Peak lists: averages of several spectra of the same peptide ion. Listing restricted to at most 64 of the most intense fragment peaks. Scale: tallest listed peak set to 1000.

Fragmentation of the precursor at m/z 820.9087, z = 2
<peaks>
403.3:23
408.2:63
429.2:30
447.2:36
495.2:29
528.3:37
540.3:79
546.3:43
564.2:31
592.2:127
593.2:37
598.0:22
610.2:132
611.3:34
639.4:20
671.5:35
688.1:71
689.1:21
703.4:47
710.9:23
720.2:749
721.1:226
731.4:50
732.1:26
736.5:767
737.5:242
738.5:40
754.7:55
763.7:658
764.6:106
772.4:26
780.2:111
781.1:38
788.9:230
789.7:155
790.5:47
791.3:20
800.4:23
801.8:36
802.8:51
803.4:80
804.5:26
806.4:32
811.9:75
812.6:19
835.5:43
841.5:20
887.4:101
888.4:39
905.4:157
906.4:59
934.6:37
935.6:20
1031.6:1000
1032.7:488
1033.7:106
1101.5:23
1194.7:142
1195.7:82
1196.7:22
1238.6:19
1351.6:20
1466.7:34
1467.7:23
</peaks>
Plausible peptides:
* DSPM[Oxidation]YPVVPVHLDR: near certain, 99%
Mods: oxidation on M4 | Elemental formula: C73H113N19O22S | Cleavages seen: 13 of 13 | Protein: Eosinophil cationic protein (Rnase3, P70709)
Fragment assignments:
* 403.3 = y3
* 429.2 = b4-18
* 447.2 = b4
* 540.3 = y4
* 592.2 = b5-18
* 598.0 = y10^2
* 610.2 = b5
* 611.3 = b5 iso1
* 639.4 = y5
* 671.5 = y11^2
* 720.2 = y12^2
* 736.5 = y6
* 737.5 = y6 iso1
* 763.7 = y13^2
* 806.4 = b7
* 811.9 = parent-18^2
* 835.5 = y7
* 887.4 = b8-18
* 905.4 = b8
* 906.4 = b8 iso1
* 934.6 = y8
* 935.6 = y8 iso1
* 1031.6 = y9
* 1032.7 = y9 iso1
* 1101.5 = b10
* 1194.7 = y10
* 1195.7 = y10 iso1
* 1238.6 = b11
* 1351.6 = b12
* 1466.7 = b13
* 1467.7 = b13 iso1

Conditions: The sample comes from Rattus norvegicus. Which fragmentation method? CID. Fragment m/z values are accurate only to about 0.5.